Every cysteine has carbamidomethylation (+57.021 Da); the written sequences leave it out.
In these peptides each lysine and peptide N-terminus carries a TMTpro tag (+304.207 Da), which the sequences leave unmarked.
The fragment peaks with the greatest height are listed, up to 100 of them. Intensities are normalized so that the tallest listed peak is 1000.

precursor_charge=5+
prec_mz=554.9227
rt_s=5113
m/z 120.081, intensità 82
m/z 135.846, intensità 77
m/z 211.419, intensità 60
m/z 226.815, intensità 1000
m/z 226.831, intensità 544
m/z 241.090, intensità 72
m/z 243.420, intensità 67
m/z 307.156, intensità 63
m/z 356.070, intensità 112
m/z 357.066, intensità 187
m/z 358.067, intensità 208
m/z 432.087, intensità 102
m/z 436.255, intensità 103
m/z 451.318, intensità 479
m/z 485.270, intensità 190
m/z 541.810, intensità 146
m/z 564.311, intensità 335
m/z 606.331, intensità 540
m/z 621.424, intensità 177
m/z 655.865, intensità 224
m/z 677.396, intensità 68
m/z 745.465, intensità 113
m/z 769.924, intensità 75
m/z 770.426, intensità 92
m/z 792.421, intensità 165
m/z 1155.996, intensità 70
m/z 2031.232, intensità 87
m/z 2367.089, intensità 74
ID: EAVLHDLEVVEPSGLTGVGLK (probable)
Monoisotopic mass: 2769.5773 Da
Precursor mass error: -0.1 ppm
Share of listed intensity explained: 35%
Bonds covered: 7 of 20
Protein: Probable short-chain dehydrogenase (Bd3130, Q6MIM4)
Species: Bdellovibrio bacteriovorus
Neutral mass: 2769.577 Da
Stretches of unproven order: E1-D6, V10-E11, P12-V18, G19-L20
Peak labels: y1 +K (451.318) | y3 +GL (621.424) | b6^2 (485.270) | b7^2 +L (541.810) | b8^2 +E (606.331) | b9^2 +V (655.865) | b11^2 +VE (769.924) | b11^2 13C (770.426)

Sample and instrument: The analysed material came from Bdellovibrio bacteriovorus HD100. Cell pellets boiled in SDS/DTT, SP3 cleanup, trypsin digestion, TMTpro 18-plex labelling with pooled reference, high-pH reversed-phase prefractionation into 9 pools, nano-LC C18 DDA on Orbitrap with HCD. Conditions of this sample: strain: HD100 and K-12 MG1655; material: cell pellet; genotype: wild type; medium: Ca/HEPES buffer. The peptides come from proteins digested with trypsin. Tandem mass spectra were obtained on Orbitrap Fusion Lumos.